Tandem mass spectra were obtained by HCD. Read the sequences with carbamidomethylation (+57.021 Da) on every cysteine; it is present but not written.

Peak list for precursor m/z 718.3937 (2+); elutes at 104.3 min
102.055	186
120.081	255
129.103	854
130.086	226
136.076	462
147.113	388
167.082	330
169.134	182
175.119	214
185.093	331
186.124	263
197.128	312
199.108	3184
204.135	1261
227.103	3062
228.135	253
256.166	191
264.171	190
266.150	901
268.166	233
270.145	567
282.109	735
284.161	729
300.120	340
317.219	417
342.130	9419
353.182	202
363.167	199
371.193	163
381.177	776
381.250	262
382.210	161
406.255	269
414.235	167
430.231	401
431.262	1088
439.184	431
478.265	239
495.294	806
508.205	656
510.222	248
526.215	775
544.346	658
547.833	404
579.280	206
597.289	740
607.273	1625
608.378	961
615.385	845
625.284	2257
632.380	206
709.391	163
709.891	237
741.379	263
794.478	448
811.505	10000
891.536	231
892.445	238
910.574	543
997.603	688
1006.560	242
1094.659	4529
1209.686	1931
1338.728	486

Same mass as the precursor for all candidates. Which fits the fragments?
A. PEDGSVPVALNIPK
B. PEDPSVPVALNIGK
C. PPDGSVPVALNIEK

Answer: B

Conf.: confident
Fragment assignments:
ion	m/z
Imm-E	102.055
y1-H2O	129.103
y1-NH3	130.086
y1	147.113
int(PS-H2O)	167.082
int(VP-CO)	169.134
int(PS)	185.093
y2-H2O	186.124
int(VP)	197.128
a2	199.108
y2	204.135
b2	227.103
int(LN)	228.135
int(PSV-H2O)	266.150
int(PVA)	268.166
int(DPS-H2O)	282.109
int(PSV)	284.161
int(DPS)	300.120
y3	317.219
b3	342.130
int(PVAL)	381.250
y8++	406.255
y4-NH3	414.235
y4	431.262
b4	439.184
int(PVALN)	495.294
b5-H2O	508.205
b5	526.215
y5	544.346
y11++	547.833
a6	597.289
b6-H2O	607.273
int(PVALNI)	608.378
y6	615.385
b6	625.284
parent-H2O++	709.391
parent-H2O++ iso1	709.891
y8-NH3	794.478
y8	811.505
b9	892.445
y9	910.574
y10	997.603
y11	1094.659
y12	1209.686
y13	1338.728